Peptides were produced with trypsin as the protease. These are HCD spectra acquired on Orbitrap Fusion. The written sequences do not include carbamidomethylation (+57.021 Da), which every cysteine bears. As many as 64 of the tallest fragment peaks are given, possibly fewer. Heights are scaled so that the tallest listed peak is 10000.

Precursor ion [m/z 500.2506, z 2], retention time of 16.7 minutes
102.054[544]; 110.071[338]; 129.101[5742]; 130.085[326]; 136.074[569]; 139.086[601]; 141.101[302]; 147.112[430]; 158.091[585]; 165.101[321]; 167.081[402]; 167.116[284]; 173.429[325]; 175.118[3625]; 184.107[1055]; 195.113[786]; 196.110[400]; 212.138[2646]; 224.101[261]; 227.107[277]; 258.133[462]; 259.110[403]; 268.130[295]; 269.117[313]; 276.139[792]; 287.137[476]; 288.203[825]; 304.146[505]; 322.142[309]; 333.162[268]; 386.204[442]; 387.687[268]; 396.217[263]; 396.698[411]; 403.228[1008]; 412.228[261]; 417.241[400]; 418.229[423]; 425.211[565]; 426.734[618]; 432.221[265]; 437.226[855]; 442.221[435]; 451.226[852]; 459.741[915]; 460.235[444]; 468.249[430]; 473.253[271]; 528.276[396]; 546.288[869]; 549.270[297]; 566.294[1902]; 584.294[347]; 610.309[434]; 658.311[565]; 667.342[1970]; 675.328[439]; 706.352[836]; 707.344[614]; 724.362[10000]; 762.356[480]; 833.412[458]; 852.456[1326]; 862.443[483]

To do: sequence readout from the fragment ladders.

Given a precursor m/z of 500.2506 and a charge of 2+, the neutral mass equals 998.487 Da.

y series read C-terminus first; origin at water plus a proton (19.018):
y1 175.118: +156.100 = R
y3 403.228: +228.110 = perhaps D + L/I, or E + V, or M + P (order unknown)
y4 566.294: +163.066 = Y
y5 667.342: +101.048 = T
y6 724.362: +57.020 = G
y7 852.456: +128.094 = K
Going from the last y ion to the whole peptide (MH+): 147.04 = M(+15.99)

The b series is read from the N-terminus and starts from a proton (1.007):
b2 276.139: +275.132 = perhaps F + Q, or K + M(+15.99) (order unknown)
b3 333.162: +57.023 = G

That gives M[Oxidation]KGTY{228.110}R; these steps do not settle the rest.

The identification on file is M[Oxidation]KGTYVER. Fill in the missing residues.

VE weighs 228.111, for the gap of 228.110.
Calculated mass 998.486 Da; observed 998.487 Da.

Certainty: very high, 99%
Fragment annotation:
ion	m/z
immonium E	102.054
immonium Y	136.074
y1-NH3	158.091
y1	175.118
b2-CH4SO	212.138
b2-NH3	259.110
b2	276.139
y2-NH3	287.137
int. GTY	322.142
b3	333.162
y3-NH3	386.204
y3	403.228
y7^2	426.734
prec-CH4SO^2	468.249
y4-NH3	549.270
y4	566.294
y5	667.342
y6-H2O	706.352
y6-NH3	707.344
y6	724.362
y7	852.456